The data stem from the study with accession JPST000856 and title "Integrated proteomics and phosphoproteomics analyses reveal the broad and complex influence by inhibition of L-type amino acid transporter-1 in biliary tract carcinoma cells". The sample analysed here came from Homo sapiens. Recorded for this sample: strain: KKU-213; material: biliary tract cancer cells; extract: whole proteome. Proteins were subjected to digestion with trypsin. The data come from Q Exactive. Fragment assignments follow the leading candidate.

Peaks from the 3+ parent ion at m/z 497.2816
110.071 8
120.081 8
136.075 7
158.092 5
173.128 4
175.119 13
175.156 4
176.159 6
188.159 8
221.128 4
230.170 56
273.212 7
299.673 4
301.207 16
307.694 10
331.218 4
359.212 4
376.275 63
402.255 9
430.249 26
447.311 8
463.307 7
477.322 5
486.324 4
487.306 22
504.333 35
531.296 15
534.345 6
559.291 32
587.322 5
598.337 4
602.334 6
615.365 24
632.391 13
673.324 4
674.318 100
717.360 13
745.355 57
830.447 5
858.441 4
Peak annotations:
m/z 230.17: tag ion
m/z 273.21: a1
m/z 301.21: b1
m/z 376.28: y1
m/z 402.26: a2
m/z 430.25: b2
m/z 486.32: y2-H2O
m/z 487.31: y2-NH3
m/z 504.33: y2
m/z 531.30: a3
m/z 559.29: b3
m/z 615.37: y3-NH3
m/z 632.39: y3
m/z 674.32: b4
m/z 717.36: a5
m/z 745.36: b5
m/z 830.45: a6
m/z 858.44: b6
First choice: (+229.16)-AEEN(+0.98)ALQQK(+229.16) (very strong)
Modified residues: a TMT 6/10/11-plex tag on the N-terminus, deamidation on N4 and a TMT 6/10/11-plex tag on K9
Mass error: +2.7 ppm
Explained intensity: 79%
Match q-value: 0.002
Source protein: Desmoplakin (DSP, P15924)
Taxon: Homo sapiens